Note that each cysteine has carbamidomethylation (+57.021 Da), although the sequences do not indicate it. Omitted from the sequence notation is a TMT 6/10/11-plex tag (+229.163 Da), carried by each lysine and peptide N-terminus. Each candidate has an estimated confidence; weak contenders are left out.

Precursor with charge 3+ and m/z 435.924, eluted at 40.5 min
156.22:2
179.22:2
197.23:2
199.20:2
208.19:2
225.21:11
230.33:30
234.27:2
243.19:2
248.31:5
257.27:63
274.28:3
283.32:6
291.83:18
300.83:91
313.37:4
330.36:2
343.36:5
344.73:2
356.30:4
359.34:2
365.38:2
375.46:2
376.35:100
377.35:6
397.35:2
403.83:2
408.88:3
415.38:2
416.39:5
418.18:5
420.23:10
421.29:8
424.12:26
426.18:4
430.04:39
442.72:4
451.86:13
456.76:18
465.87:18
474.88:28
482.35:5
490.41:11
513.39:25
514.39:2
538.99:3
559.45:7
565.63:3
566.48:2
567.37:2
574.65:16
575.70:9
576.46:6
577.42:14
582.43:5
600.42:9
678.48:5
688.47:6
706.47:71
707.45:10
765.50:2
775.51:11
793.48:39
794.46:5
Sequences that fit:
#1 IFSESHK (99%)
Elemental formula: C54[13C]8H98N12[15N]2O16
Explained intensity: 68%
Backbone bonds with an ion: 6 of 6
Source protein: Integrator complex subunit 13 (INTS13, Q9NVM9)
Organism: Homo sapiens
Peak labels:
ion	m/z
y2++	257.27
y3++	300.83
b1+	343.36
y4++	365.38
y1+	376.35
y1+ 13C	377.35
y5++	408.88
p-H2O+++	430.04
b6-H2O++	456.76
b6++	465.87
y6++	482.35
b2+	490.41
y2+	513.39
y2+ 13C	514.39
b3-H2O+	559.45
b3+	577.42
y3-H2O+	582.43
y3+	600.42
b4-H2O+	688.47
b4+	706.47
b4+ 13C	707.45
b5-H2O+	775.51
b5+	793.48
b5+ 13C	794.46

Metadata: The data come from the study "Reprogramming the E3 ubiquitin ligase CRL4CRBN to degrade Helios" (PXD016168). Species: Homo sapiens. Conditions of this sample: run type: fraction series; strain: Jurkat; material: cells; health: T-cell acute lymphoblastic leukemia cell line; time: 4 hours; tmt channels: vehicle (DMSO) x3, ALV1 1 µM, ALV2 1 µM; fraction: 23. The peptides come from proteins digested with trypsin. Instrument and fragmentation method: Orbitrap Fusion Lumos, CID. Fragment masses are of low resolution, good to about 0.5 m/z.